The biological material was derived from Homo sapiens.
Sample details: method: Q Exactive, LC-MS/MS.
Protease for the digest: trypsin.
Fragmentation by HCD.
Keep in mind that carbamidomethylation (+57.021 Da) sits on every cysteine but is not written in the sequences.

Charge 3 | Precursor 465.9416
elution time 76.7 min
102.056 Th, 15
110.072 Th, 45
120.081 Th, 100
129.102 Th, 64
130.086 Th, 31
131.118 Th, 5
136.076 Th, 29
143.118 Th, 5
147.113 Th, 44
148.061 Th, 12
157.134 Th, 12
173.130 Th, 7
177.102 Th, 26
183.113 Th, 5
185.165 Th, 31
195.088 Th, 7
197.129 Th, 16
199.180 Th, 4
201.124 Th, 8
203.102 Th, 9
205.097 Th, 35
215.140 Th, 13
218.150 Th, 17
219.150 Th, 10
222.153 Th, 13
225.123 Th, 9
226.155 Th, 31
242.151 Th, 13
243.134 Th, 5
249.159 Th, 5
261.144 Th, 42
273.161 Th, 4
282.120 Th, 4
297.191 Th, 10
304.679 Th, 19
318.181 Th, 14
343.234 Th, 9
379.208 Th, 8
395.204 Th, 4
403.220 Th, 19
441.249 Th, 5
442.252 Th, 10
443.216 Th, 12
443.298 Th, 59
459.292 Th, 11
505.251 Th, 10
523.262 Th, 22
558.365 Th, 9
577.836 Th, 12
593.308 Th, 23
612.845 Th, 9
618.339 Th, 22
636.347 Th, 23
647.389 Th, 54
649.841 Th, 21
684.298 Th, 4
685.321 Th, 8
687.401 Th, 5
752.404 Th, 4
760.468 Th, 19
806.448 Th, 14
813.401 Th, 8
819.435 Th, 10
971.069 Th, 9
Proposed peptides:
1. LQHGSILGFPKAK, 0.99
Chemical formula: C65H106N18O16 | Monoisotopic mass: 1394.8034 Da | Precursor error: -0.3 ppm | Matched intensity: 63% | Bonds covered: 9 of 12 | Observed mass: 1394.803 Da | Order taken from the database: L1-Q2, G4-S5, P10-K11
Peak identities: 110.072 [imm(H)] | 120.081 [imm(F)] | 129.102 [y1-H2O] | 130.086 [y1-NH3] | 147.113 [y1] | 177.102 [GF-CO internal] | 195.088 [HG internal] | 201.124 [y2-NH3] | 205.097 [GF internal] | 218.150 [y2] | 222.153 [y4^2] | 225.123 [b2-NH3] | 226.155 [PK internal] | 242.151 [b2] | 282.120 [HGS internal] | 297.191 [PKA internal] | 318.181 [LGF internal] | 379.208 [b3] | 395.204 [HGSI internal] | 443.298 [y4] | 505.251 [b5-H2O] | 523.262 [b5] | 577.836 [y11^2] | 618.339 [b6-H2O] | 636.347 [b6] | 647.389 [y6] | 760.468 [y7] | 806.448 [b8]